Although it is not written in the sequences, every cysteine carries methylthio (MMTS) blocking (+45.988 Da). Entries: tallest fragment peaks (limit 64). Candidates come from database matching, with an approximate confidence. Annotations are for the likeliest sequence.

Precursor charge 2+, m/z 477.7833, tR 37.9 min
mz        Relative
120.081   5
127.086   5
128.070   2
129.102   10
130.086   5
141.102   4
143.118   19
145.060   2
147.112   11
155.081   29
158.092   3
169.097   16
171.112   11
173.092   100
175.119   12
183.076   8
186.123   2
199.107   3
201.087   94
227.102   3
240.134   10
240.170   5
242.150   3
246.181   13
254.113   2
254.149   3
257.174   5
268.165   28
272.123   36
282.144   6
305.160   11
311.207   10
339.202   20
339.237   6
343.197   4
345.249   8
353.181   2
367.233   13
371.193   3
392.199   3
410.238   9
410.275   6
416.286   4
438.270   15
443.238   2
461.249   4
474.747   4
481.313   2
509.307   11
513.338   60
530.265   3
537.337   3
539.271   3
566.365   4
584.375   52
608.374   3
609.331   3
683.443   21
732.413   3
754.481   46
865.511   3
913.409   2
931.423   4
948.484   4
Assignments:
  173.092 a2
  201.087 b2
  513.338 y5
  584.375 y6
  754.481 y8
  272.123 b3
  268.165 int(VAP)
  683.443 y7
  339.202 int(AVAP)
  143.118 int(AV-CO)
  169.097 int(AP)
  367.233 int(PAVV)
  246.181 y2
  171.112 int(AV)
  147.112 y1
  129.102 y1-H2O
  240.134 int(APA)
  183.076 b2-H2O
  345.249 y3
  257.174 y5++
  130.086 y1-NH3
  141.102 int(AP-CO)
  416.286 y4
  343.197 a4
  242.150 int(AVA)
  865.511 y9-H2O
  371.193 b4
  353.181 b4-H2O
  254.113 b3-H2O
Proposed peptide: AEAVAPAVVK (confident)
Modifications: none
Calculated mass: 953.5546 Da
Bonds covered: 8 of 9
Neutral mass: 953.552 Da
Order not shown by the fragments: A1-E2

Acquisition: Taxon: Marchantia polymorpha. The proteins were cleaved with trypsin. Fragmentation was carried out by HCD, with Orbitrap Exploris 480 as the instrument.